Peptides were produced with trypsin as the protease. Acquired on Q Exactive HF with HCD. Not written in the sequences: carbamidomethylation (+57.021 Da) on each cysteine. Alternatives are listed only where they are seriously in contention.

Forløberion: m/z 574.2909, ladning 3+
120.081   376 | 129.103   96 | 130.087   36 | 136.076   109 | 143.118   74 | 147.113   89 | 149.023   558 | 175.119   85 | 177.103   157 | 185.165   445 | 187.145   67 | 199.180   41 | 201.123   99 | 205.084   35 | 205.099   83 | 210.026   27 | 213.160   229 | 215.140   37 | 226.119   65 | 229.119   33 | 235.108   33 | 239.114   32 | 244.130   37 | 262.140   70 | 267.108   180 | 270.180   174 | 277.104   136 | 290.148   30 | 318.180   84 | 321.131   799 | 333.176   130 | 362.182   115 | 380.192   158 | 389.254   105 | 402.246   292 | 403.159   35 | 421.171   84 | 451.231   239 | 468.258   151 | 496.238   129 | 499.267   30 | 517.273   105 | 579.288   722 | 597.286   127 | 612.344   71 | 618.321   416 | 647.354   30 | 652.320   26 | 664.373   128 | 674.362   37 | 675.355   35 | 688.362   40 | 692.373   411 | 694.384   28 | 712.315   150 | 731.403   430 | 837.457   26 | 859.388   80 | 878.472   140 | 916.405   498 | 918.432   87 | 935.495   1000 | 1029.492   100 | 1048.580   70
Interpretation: unknown
Measured neutral mass: 1719.851 Da